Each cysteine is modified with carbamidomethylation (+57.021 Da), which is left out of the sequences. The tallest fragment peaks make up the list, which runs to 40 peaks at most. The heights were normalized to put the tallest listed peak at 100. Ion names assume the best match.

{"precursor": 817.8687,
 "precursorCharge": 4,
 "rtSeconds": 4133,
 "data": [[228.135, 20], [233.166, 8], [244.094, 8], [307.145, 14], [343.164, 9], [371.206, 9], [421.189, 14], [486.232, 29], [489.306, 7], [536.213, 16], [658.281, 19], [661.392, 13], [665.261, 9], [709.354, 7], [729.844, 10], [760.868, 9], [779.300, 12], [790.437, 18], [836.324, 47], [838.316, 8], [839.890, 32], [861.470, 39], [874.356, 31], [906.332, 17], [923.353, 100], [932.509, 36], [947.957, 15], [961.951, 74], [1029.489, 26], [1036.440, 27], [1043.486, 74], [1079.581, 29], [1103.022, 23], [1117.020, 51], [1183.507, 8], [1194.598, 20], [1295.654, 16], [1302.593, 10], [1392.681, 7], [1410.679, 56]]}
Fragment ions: 307.145 = y2; 421.189 = y3; 536.213 = y4; 665.261 = y5; 779.300 = y6; 836.324 = y7; 923.353 = y8; 1036.440 = y9; 1183.507 = y10; 371.206 = b3; 486.232 = b4; 658.281 = b6; 874.356 = b8; 1302.593 = b12; 729.844 = b13++; 839.890 = b15++; 961.951 = b17++; 1043.486 = b18++; 1117.020 = b19++; 906.332 = y8-NH3; 244.094 = internal NE
Sequences that fit:
#1 RVDDGDSEISLDRYGPFYFISGNEDNCK: very high, 99%
Mods: only the fixed ones
Monoisotopic mass: 3267.4415 Da
Precursor error: +1.3 ppm
Share of listed intensity explained: 63%
Cleavages seen: 17 of 27
Measured neutral mass: 3267.446 Da

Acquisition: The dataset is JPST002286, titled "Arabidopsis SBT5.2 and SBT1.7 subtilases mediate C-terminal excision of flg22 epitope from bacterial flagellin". Recorded for this sample: organism: Arabidopsis thaliana; strain: Columbia; material: submerged culture medium; genotype: wild type; medium: B5 liquid medium with 1% sucrose; extract: Lys-C/trypsin digest. Protease: trypsin. Instrument and fragmentation method: Q Exactive, HCD.